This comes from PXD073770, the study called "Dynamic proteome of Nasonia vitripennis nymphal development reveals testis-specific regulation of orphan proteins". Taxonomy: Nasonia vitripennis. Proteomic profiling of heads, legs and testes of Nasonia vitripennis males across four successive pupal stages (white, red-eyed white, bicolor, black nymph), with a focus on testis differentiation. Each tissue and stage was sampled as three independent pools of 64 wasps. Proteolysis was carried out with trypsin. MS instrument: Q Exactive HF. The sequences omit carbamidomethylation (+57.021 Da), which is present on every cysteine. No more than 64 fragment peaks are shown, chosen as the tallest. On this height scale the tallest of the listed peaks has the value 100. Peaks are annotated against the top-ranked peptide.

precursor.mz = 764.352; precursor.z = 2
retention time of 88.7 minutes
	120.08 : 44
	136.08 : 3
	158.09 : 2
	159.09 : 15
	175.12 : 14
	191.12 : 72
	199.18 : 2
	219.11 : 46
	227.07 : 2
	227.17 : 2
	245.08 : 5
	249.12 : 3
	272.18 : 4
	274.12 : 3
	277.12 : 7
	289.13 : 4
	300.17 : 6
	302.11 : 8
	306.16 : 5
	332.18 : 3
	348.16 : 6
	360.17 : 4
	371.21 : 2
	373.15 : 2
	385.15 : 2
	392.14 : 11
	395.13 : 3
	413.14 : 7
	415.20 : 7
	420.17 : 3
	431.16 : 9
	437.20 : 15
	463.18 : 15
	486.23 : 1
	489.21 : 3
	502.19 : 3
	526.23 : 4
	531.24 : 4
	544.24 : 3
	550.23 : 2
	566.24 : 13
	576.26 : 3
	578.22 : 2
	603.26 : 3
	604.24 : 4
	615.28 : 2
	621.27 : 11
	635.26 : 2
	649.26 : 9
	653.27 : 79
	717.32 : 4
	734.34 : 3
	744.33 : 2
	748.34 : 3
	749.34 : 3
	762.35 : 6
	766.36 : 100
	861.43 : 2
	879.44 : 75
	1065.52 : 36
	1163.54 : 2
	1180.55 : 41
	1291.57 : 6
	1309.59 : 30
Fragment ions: y1+ (175.12); y2+ (306.16); y3+ (437.20); y4+ (566.24); y5+ (653.27); y6+ (766.36); y7+ (879.44); y8+ (1065.52); y9+ (1180.55); y10+ (1309.59); b2+ (219.11); b3+ (348.16); b4+ (463.18); b5+ (649.26); b6+ (762.35); y1-NH3+ (158.09); y2-NH3+ (289.13); y3-NH3+ (420.17); y5-H2O+ (635.26); y6-H2O+ (748.34); y6-NH3+ (749.34); y7-H2O+ (861.43); y10-H2O+ (1291.57); b6-H2O+ (744.33); a2+ (191.12); a5+ (621.27); a6+ (734.34); int LL-CO (199.18); int ED-H2O (227.07); int LL (227.17); int ED (245.08); int FE-CO (249.12); int WL-CO (272.18); int DW-CO (274.12); int FE (277.12); int WL (300.17); int DW (302.11); int FED (392.14); int EDW-H2O (413.14); int DWL (415.20); int EDW (431.16); int EDWL (544.24); int FEDW (578.22); imm. F (120.08); imm. W (159.09)
Proposed sequence: AFEDWLLSEMMR
Probability: 99%
Modified residues: none | Chemical formula: C68H102N16O20S2 | Bond coverage: 10 of 11 | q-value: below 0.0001 | Residues the ladder does not order: A1-F2